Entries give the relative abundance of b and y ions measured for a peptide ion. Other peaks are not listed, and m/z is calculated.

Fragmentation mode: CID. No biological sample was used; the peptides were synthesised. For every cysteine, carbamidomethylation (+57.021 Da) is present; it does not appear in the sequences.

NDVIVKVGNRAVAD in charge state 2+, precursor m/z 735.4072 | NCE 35
230.077 [110][b2] 329.146 [979][b3] 375.187 [10][y4]
384.734 [40][b7^2] 401.214 [20][y8^2] 413.245 [60][b8^2]
442.230 [500][b4] 465.262 [80][y9^2] 470.267 [20][b9^2]
514.796 [130][y10^2] 531.289 [200][y5] 541.298 [300][b5]
548.317 [100][b10^2] 571.338 [160][y11^2] 583.836 [50][b11^2]
620.872 [989][y12^2] 633.370 [420][b12^2] 645.331 [160][y6]
669.393 [420][b6] 678.386 [400][y13^2] 702.353 [999][y7]
768.461 [350][b7] 801.421 [979][y8] 825.483 [170][b8]
929.516 [879][y9] 939.526 [40][b9] 1028.585 [729][y10]
1095.627 [50][b10] 1141.669 [280][y11] 1166.664 [30][b11]
1240.737 [20][y12] 1265.732 [20][b12]

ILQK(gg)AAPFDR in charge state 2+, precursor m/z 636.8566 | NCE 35
227.175 [30][b2] 290.146 [20][y2] 355.234 [60][b3]
437.214 [30][y3] 459.743 [20][y7^2] 523.773 [270][y8^2]
534.267 [999][y4] 580.315 [230][y9^2] 597.372 [170][b4]
605.304 [450][y5] 668.409 [220][b5] 676.341 [320][y6]
739.446 [609][b6] 836.499 [20][b7] 918.479 [200][y7]
983.567 [20][b8] 1046.538 [80][y8] 1098.594 [50][b9]

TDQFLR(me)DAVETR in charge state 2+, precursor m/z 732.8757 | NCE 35
276.167 [210][y2] 345.140 [20][b3] 405.209 [20][y3]
481.241 [10][b8^2] 487.275 [10][y8^2] 492.209 [30][b4]
504.278 [40][y4] 560.809 [30][y9^2] 575.315 [270][y5]
605.293 [10][b5] 624.838 [999][y10^2] 645.820 [20][b11^2]
682.352 [30][y11^2] 690.342 [100][y6] 775.410 [20][b6]
890.437 [240][b7] 961.474 [20][b8] 973.543 [60][y8]
1060.542 [60][b9] 1189.585 [440][b10] 1290.632 [30][b11]

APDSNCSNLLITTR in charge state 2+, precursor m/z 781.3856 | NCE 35
276.167 [260][y2] 284.124 [70][b3] 371.156 [60][b4]
377.214 [999][y3] 485.199 [150][b5] 490.298 [799][y4]
539.290 [40][y9^2] 596.311 [30][y10^2] 603.382 [649][y5]
639.827 [20][y11^2] 645.230 [120][b6] 697.341 [60][y12^2]
716.466 [240][y6] 732.262 [40][b7] 745.867 [969][y13^2]
830.509 [230][y7] 846.305 [60][b8] 917.541 [519][y8]
959.389 [170][b9] 1072.473 [230][b10] 1077.572 [599][y9]
1185.557 [420][b11] 1191.615 [240][y10] 1278.647 [200][y11]
1286.604 [50][b12] 1387.652 [30][b13] 1393.674 [160][y12]

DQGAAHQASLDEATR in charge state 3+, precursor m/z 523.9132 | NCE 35
244.093 [170][b2] 276.167 [20][y2] 296.140 [10][y5^2]
301.114 [30][b3] 347.204 [50][y3] 352.682 [20][y6^2]
354.657 [20][b7^2] 372.151 [40][b4] 390.175 [40][b8^2]
396.198 [20][y7^2] 433.691 [40][b9^2] 476.246 [100][y4]
490.233 [60][b10^2] 495.746 [20][y9^2] 547.747 [50][b11^2]
564.276 [20][y10^2] 591.273 [220][y5] 599.794 [160][y11^2]
612.268 [40][b12^2] 635.313 [60][y12^2] 647.787 [10][b13^2]
663.823 [999][y13^2] 704.357 [70][y6] 779.343 [10][b8]
791.389 [60][y7] 862.427 [10][y8] 866.375 [20][b9]

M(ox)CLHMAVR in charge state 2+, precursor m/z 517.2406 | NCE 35
175.119 [298][y1] 274.187 [195][y2] 307.166 [91][y5^2]
308.073 [376][b2] 345.224 [363][y3] 363.708 [78][y6^2]
380.651 [91][b6^2] 421.157 [415][b3] 443.723 [156][y7^2]
476.265 [947][y4] 558.216 [234][b4] 613.324 [999][y5]
689.257 [91][b5] 726.408 [661][y6] 760.294 [156][b6]
859.362 [272][b7] 886.439 [156][y7]